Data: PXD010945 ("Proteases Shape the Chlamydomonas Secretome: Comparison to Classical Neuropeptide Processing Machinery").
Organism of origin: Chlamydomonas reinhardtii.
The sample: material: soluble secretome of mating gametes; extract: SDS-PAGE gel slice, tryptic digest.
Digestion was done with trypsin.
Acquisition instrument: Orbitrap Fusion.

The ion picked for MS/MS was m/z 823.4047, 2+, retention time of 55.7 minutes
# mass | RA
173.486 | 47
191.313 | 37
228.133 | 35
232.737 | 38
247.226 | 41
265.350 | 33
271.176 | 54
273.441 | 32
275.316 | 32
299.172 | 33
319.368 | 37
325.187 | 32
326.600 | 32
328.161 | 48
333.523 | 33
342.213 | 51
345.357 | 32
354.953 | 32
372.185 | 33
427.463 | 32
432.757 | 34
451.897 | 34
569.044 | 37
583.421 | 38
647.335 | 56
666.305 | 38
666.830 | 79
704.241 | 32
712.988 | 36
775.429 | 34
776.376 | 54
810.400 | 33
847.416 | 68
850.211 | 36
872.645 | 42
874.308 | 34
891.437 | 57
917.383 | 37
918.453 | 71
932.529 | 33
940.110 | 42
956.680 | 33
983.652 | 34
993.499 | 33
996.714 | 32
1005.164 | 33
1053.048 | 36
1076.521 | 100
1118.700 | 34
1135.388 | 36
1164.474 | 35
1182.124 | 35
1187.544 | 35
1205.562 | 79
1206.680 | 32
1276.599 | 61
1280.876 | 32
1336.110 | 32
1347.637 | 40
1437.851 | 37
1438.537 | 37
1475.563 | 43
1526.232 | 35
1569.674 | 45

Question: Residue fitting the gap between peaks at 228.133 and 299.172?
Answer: Measured gap 71.039 versus residue mass 71.037: a match to alanine (A).

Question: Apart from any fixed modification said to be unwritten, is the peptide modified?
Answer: No, there is none to report.

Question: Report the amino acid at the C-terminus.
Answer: Lysine (K)

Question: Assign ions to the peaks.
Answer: 228.133 b3+, 271.176 a4+, 299.172 b4+, 647.335 y7+, 776.376 y8+, 847.416 y9+, 918.453 y10+, 1076.521 y12+, 1187.544 y13-H2O+, 1205.562 y13+, 1276.599 y14+, 1347.637 y15+

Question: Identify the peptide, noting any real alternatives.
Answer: LGGAAAESAAAESAAAEAK
Confidence: 99%
Runners-up: none

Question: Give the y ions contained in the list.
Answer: y7, y8, y9, y10, y12, y13, y14 and y15.

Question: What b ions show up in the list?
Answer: b3 and b4.